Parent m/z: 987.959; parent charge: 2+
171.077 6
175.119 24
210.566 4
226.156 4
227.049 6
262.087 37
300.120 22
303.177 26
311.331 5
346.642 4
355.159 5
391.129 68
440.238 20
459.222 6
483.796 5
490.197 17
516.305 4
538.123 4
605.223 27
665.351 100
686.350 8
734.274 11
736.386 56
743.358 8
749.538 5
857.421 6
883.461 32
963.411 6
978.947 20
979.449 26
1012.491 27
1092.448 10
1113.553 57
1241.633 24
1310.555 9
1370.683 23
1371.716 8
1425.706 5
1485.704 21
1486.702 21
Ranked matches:
1) TC(+57.02)EVDEKTEFAPQHQR - 0.99
Protein match: Uncharacterized protein (NEMVEDRAFT_v1g243450, A7S7W7); Organism: Nematostella vectensis; Precursor neutral mass: 1973.903 Da; Order not fixed by the main ion series: T1-C2, P12-Q13
Ion assignments: {"y1": 175.119, "y2": 303.177, "y3": 440.238, "y5": 665.351, "y6": 736.386, "y7": 883.461, "y8": 1012.491, "y9": 1113.553, "y10": 1241.633, "y11": 1370.683, "y12": 1485.704, "y12^2+": 743.358, "y14^2+": 857.421, "b2": 262.087, "b3": 391.129, "b4": 490.197, "b5": 605.223, "b6": 734.274, "b8": 963.411, "b9": 1092.448, "b11": 1310.555, "parent-H2O^2+": 978.947, "parent-NH3^2+": 979.449, "y12 13C": 1486.702}

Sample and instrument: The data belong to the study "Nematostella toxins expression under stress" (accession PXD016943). The sample was sourced from Nematostella vectensis. Sample conditions: material: whole polyps (3 females pooled); strain: North Carolina population; treatment: control (20 °C, normal conditions). Digest: trypsin. Instrument: Q Exactive; fragmentation: HCD.